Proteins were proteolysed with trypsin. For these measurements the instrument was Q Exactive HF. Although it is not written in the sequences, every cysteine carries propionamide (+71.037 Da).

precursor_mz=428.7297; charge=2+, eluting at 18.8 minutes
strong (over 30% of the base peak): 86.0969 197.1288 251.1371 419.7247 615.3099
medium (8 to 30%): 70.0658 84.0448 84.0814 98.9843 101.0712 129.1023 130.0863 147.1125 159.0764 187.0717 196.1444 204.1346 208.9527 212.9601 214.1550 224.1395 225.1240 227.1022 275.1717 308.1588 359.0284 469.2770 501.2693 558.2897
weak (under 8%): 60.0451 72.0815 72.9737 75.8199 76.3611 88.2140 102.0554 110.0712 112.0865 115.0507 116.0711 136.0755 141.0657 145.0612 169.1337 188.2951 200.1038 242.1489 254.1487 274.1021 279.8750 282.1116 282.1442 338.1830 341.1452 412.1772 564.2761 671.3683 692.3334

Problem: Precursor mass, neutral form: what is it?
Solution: M = (m/z − 1.00728) × 2 = 855.445 Da.

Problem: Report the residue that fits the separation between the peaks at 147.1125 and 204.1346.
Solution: The peaks are 57.0221 apart, matching glycine (G) with residue mass 57.0215.

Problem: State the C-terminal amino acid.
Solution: That is lysine (K).

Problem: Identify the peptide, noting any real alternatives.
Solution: QLGGPEAGK - 99%

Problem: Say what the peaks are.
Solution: precursor-H2O++ = 419.7247, y7 = 615.3099, y5++ = 251.1371, L/I immonium = 86.0969, y3 = 275.1717, y1-H2O = 129.1023, a2 = 214.1550, y2 = 204.1346, y1 = 147.1125, b2-NH3 = 225.1240, y5 = 501.2693, K-NH3 immonium = 84.0814, P immonium = 70.0658, y6 = 558.2897, a1 = 101.0712, y1-NH3 = 130.0863, int PE = 227.1022, E-H2O immonium = 84.0448, y7++ = 308.1588, b2-H2O = 224.1395, b6-H2O = 564.2761, b3-NH3 = 282.1442, int GG = 115.0507, b8-H2O = 692.3334, E immonium = 102.0554, b2 = 242.1489, b4-H2O = 338.1830, int GGPE = 341.1452